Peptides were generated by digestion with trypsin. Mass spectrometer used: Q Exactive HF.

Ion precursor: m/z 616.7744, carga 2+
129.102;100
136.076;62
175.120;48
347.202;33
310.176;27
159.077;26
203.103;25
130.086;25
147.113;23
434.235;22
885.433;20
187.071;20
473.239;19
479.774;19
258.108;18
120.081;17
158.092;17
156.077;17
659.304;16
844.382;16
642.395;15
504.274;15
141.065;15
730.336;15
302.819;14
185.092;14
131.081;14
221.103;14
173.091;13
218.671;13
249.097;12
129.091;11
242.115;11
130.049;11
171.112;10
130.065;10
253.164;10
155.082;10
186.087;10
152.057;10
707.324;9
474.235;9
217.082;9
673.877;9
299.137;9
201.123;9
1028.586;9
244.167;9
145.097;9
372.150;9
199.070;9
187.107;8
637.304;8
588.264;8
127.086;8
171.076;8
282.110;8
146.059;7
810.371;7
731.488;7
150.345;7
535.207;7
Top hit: ASTENAADYYK
ID confidence: firm, 99%
Mods: none | Theoretical neutral mass: 1231.5357 Da | Matched intensity: 40% | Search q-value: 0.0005 | Residues the ladder does not order: A1-S2, T3-E4
Interpreted peaks:
ion	m/z
y1-H2O	129.102
y1-NH3	130.086
a2	131.081
imm Y	136.076
b2-H2O	141.065
y1	147.113
b2	159.077
b3-H2O	242.115
int AAD	258.108
y2	310.176
int NAAD	372.150
y3	473.239
y4	588.264
y5	659.304
y6	730.336
y7	844.382